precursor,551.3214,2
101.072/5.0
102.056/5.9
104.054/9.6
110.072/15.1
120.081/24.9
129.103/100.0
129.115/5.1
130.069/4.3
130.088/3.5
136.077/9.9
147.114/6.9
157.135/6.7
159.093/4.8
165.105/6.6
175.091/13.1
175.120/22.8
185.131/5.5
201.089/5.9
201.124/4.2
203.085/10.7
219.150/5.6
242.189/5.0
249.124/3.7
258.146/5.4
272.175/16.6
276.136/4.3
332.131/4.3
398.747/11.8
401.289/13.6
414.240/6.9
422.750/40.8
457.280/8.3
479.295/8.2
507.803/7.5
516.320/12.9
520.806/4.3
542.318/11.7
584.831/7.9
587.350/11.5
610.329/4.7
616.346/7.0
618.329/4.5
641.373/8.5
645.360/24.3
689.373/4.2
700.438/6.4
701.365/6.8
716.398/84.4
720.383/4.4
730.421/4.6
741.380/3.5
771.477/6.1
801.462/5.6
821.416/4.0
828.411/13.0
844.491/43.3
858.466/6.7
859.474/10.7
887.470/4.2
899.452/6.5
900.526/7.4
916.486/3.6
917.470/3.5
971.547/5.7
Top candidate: SGIKAEDLIR
ID confidence: 0.99
Close rivals: nothing close
Monoisotopic mass: 1100.6190 Da; Mass error: +8.4 ppm; Share of listed intensity explained: 40%; Bonds covered: 8 of 9; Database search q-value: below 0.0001; Order not shown by the fragments: none
Assignments: 102.06: imm E | 129.12: imm R | 175.12: y1+ | 258.15: b3+ | 401.29: y3+ | 414.24: y7-NH3++ | 422.75: y7++ | 457.28: b5+ | 479.30: y8++ | 507.80: y9++ | 516.32: y4+ | 542.32: p-H2O++ | 645.36: y5+ | 716.40: y6+ | 844.49: y7+
Probably mixed in: MAEAIAAGIQK/2 at m/z 551.80, with 147.11: y1+ | 203.09: b2+ | 332.13: b3+ | 587.35: y6+ | 700.44: y7+ | 771.48: y8+ | 900.53: y9+

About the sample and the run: organism=Acididesulfobacillus acetoxydans. Experimental condition: strain: DSM 29876; material: cells; medium: anoxic basal medium with glycerol and yeast extract; time: mid-exponential phase; treatment: nitrate as electron acceptor (20 mM nitrate). enzyme=trypsin. Spectra were acquired by HCD fragmentation; the instrument was Orbitrap Exploris 480.